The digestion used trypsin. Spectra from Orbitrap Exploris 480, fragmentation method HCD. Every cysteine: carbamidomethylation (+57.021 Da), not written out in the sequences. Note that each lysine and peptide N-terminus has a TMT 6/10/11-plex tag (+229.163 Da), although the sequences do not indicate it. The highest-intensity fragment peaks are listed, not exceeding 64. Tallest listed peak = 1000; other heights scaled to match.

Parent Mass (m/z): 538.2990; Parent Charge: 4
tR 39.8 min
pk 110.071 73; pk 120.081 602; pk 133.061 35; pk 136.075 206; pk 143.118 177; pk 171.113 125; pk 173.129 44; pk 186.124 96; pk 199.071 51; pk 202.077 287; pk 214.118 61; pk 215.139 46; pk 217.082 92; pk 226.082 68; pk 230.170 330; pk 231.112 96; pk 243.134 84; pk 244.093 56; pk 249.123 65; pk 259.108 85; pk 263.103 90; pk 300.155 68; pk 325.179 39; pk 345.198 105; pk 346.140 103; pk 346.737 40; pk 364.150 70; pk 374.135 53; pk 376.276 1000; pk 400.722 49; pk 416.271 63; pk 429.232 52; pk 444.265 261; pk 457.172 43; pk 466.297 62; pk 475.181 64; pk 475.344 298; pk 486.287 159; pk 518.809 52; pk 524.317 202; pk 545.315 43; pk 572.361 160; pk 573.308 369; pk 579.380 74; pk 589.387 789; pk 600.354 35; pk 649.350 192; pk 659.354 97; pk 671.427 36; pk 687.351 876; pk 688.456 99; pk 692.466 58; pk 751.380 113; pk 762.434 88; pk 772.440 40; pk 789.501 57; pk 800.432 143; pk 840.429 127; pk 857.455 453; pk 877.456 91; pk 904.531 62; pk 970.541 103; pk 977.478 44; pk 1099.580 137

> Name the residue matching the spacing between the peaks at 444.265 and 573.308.
It works out to 129.043, which fits glutamate (E) (residue mass 129.043).

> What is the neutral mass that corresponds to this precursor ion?
Using (m/z − 1.00728) × 4, the mass is 2149.167 Da.

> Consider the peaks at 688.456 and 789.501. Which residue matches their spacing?
The spacing comes out at 101.045. That corresponds to threonine (T), residue mass 101.048.

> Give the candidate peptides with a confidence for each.
DVENLGLEFDTVNVK (confident, 99%)

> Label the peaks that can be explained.
immonium F: 120.081
internal-LG-CO: 143.118
internal-LG: 171.113
internal-VN-CO: 186.124
internal-DT-H2O: 199.071
internal-VN: 214.118
internal-LE-CO: 215.139
internal-DT: 217.082
internal-EN-H2O: 226.082
tag ion: 230.170
internal-LE: 243.134
internal-EN: 244.093
internal-FD: 263.103
internal-GLE: 300.155
b1: 345.198
internal-FDT-H2O: 346.140
internal-FDT: 364.150
y1: 376.276
a2: 416.271
b2: 444.265
y2: 475.344
a3: 545.315
y3-NH3: 572.361
b3: 573.308
y3: 589.387
a4: 659.354
y4-NH3: 671.427
b4: 687.351
y4: 688.456
a5: 772.440
y5: 789.501
b5: 800.432
b6-NH3: 840.429
b6: 857.455
y6: 904.531
b7: 970.541
b8: 1099.580

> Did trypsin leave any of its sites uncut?
The peptide contains none.

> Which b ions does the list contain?
b1, b2, b3, b4, b5, b6, b7 and b8.

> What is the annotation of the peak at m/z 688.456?
The peak at m/z 688.456 is assigned to y4, which represents the last 4 residues (VNVK), charge 1+.